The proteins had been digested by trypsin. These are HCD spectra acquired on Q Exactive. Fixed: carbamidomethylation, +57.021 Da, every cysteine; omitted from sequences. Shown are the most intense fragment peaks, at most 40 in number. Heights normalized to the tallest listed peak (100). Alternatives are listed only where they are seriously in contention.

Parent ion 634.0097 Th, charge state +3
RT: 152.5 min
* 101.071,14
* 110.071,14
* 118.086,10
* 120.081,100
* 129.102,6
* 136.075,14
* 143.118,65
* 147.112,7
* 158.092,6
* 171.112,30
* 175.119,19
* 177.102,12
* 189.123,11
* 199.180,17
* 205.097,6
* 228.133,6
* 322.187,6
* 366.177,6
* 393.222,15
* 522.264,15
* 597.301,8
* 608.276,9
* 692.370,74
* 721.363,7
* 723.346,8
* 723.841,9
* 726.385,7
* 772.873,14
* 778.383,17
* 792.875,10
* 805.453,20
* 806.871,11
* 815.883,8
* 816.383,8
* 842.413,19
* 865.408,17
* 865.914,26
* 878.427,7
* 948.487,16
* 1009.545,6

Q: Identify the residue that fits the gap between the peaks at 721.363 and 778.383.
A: The observed gap, 57.020, agrees with the residue mass of glycine (G), 57.021.

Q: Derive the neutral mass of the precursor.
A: A neutral mass of 1899.007 Da follows from (m/z − 1.00728) × 3.

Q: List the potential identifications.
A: DLHQNLGLGFLGLEAFR
Chance of being right: 0.99

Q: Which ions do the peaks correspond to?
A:
175.119: y1+
322.187: y2+
393.222: y3+
522.264: y4+
692.370: y6+
805.453: y7+
1009.545: y9+
366.177: b3+
608.276: b5+
721.363: b6+
778.383: b7+
948.487: b9+
158.092: y1-NH3+
143.118: internal LG-CO
171.112: internal LG
177.102: internal GF-CO
205.097: internal GF
228.133: internal NL
101.071: imm Q
110.071: imm H
120.081: imm F

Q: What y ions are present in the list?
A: y1, y2, y3, y4, y6, y7 and y9.